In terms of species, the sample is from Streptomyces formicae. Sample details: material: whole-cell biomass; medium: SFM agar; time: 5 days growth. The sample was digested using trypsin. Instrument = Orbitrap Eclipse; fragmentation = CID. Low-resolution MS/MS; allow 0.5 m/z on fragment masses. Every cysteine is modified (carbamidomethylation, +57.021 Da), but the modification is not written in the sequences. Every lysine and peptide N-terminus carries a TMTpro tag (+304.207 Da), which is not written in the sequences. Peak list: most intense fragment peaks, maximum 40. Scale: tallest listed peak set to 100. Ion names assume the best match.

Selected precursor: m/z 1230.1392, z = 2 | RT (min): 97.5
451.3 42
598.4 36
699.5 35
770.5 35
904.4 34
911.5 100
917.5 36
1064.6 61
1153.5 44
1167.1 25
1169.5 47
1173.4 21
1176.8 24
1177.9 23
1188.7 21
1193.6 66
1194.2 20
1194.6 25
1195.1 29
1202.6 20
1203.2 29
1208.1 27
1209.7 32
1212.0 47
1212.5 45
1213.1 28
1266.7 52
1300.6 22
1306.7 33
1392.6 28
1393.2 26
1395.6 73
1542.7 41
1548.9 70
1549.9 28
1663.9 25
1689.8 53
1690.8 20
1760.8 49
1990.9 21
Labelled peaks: 451.3 -> y1, 598.4 -> y2, 699.5 -> y3, 770.5 -> y4, 917.5 -> y5, 1064.6 -> y6, 1193.6 -> y7, 1306.7 -> y8, 1548.9 -> y10, 1663.9 -> y11, 911.5 -> b5, 1153.5 -> b7, 1266.7 -> b8, 1395.6 -> b9, 1542.7 -> b10, 1689.8 -> b11, 1760.8 -> b12, 1990.9 -> b14-H2O, 1549.9 -> y10 M+1, 1690.8 -> b11 M+1
Match: ENFTDNQIEFFATFK
ID confidence: very strong, 99%
Alternatives: none close
Molecular formula: C102[13C]14H169N21[15N]4O33
Precursor error: -1.1 ppm
Cleavages seen: 10 of 14
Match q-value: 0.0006
Source protein: phospholipase C (KY5_5660, A0A291QGJ5)
Residues: 242-256
Precursor neutral mass: 2458.264 Da
Cleavage: one end was not made by the enzyme